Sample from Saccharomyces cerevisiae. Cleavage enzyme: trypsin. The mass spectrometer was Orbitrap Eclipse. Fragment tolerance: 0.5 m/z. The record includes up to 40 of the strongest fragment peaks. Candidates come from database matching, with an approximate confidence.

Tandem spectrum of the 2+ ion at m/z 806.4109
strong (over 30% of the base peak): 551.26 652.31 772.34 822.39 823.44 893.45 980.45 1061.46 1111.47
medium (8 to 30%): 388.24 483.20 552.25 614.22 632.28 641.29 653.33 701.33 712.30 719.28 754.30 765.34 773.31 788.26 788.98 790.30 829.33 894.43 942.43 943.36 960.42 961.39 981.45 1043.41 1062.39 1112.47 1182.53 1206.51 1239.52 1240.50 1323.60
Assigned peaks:
| m/z | ion |
|---|---|
| 388.24 | y3 |
| 483.20 | b6-H2O |
| 551.26 | y4 |
| 552.25 | y4 isotope |
| 614.22 | b7-H2O |
| 632.28 | b7 |
| 652.31 | y5 |
| 653.33 | y5 isotope |
| 701.33 | b8-H2O |
| 712.30 | y14++ |
| 719.28 | b8 |
| 765.34 | y6 |
| 772.34 | b9-H2O |
| 773.31 | b9-H2O isotope |
| 790.30 | b9 |
| 822.39 | y7 |
| 823.44 | y7 isotope |
| 829.33 | b10-H2O |
| 893.45 | y8 |
| 894.43 | y8 isotope |
| 942.43 | b11-H2O |
| 943.36 | b11-H2O isotope |
| 960.42 | b11 |
| 961.39 | b11 isotope |
| 980.45 | y9 |
| 981.45 | y9 isotope |
| 1043.41 | b12-H2O |
| 1061.46 | b12 |
| 1062.39 | b12 isotope |
| 1111.47 | y10 |
| 1112.47 | y10 isotope |
| 1182.53 | y11 |
| 1206.51 | b13-H2O |
| 1239.52 | y12 |
| 1240.50 | y12 isotope |
| 1323.60 | b14 |
Match: STLAGAMSAGLTYVNR (prob. 99%)
Monoisotopic mass: 1610.8086 Da | Share of listed intensity explained: 93% | Bonds covered: 12 of 15 | Protein match: General transcription and DNA repair factor IIH subunit TFB4 (TFB4, Q12004) | Protein positions: 147-162 | Neutral mass: 1610.807 Da | Residues whose order the peaks leave open: S1-T2, L3-A4, N15-R16